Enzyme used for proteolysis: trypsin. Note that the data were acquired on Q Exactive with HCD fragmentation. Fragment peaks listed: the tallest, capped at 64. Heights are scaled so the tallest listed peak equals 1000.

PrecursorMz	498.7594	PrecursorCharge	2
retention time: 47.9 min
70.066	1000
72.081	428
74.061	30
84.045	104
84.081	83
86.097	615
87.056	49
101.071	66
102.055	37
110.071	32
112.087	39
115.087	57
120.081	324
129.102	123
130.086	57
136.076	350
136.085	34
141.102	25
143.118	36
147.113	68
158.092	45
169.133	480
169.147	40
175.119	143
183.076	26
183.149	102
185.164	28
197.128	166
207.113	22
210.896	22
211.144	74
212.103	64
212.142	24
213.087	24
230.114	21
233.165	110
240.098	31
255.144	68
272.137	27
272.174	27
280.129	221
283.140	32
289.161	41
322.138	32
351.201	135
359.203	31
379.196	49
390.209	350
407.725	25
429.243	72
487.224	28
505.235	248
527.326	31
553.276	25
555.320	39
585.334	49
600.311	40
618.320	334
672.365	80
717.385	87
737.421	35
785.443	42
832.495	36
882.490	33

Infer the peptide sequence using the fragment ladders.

Precursor (2+) at m/z 498.7594: neutral mass 995.504 Da.

y-ion ladder, read starting at the C-terminus, from H2O plus a proton (19.018):
y1 175.119: +156.101 = R
y ion 289.161: +114.042 = maybe N, or G + G
y ion 390.209: +101.048 = T
y ion 505.235: +115.026 = D
y ion 618.320: +113.085 = L/I
y ion 717.385: +99.065 = V
Whole peptide (MH+) minus the last y ion: 279.13 = a stretch that the mass alone does not identify

From a start of one proton (1.007), the b ions read from the N-terminal end:
b ion 183.076: +182.069 = a stretch that the mass alone does not identify
b ion 280.129: +97.053 = P
b ion 379.196: +99.067 = V

The steps fix (182.069 Da)PVLDT(114.042 Da)R, where a mass stands for residues that they leave open. L is written for L/I.

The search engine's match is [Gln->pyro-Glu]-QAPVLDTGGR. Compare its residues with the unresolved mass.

- [Gln->pyro-Glu]-QA: calculated 182.069, observed 182.069
- GG: calculated 114.043, observed 114.042
Whole peptide: calculated 995.504 Da, measured 995.504.

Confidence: 99%
What each peak is:
m/z 70.066: immonium P
m/z 72.081: immonium V
m/z 74.061: immonium T
m/z 84.045: a1
m/z 86.097: immonium L/I
m/z 101.071: immonium Q
m/z 112.087: immonium R-NH3
m/z 158.092: y1-NH3
m/z 169.133: int PV-CO
m/z 175.119: y1
m/z 183.076: b2
m/z 197.128: int PV
m/z 272.137: y3-NH3
m/z 280.129: b3
m/z 289.161: y3
m/z 351.201: a4
m/z 379.196: b4
m/z 390.209: y4
m/z 407.725: y8^2+
m/z 487.224: y5-H2O
m/z 505.235: y5
m/z 600.311: y6-H2O
m/z 618.320: y6
m/z 717.385: y7